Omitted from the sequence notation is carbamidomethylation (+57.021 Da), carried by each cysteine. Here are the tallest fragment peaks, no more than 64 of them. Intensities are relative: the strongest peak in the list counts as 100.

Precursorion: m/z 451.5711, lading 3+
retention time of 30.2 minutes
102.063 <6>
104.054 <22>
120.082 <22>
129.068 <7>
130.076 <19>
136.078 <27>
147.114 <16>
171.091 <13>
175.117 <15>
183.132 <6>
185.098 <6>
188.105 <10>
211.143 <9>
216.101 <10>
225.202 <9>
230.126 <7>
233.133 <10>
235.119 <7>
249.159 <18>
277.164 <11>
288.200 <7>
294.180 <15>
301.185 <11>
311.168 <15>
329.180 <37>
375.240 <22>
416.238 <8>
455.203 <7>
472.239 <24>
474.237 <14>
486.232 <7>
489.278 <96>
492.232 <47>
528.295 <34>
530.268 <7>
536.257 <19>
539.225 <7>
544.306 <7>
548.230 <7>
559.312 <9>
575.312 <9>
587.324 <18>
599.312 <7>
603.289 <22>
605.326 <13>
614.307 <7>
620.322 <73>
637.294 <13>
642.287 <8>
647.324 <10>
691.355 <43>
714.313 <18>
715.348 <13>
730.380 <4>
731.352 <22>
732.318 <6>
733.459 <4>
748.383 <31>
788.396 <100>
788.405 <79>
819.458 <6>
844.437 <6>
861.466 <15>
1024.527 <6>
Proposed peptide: NTLYLQMNSLR
Est. probability: 0.99
Runners-up: nothing close
Calculated mass: 1351.6918 Da
Mass error: -0.3 ppm
Backbone bonds with an ion: 9 of 10
Order taken from the database: N1-T2
Labelled peaks: 175.117 = y1, 288.200 = y2, 375.240 = y3, 489.278 = y4, 620.322 = y5, 748.383 = y6, 861.466 = y7, 1024.527 = y8, 216.101 = b2, 329.180 = b3, 605.326 = b5, 603.289 = y5-NH3, 730.380 = y6-H2O, 731.352 = y6-NH3, 844.437 = y7-NH3, 311.168 = b3-H2O, 474.237 = b4-H2O, 587.324 = b5-H2O, 188.105 = a2, 301.185 = a3, 536.257 = int. YLQM, 104.054 = immonium M, 136.078 = immonium Y

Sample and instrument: Organisms in this study: Homo sapiens and Trypanosoma cruzi cruzi. Proteins were digested with trypsin. Instrument | TripleTOF 6600.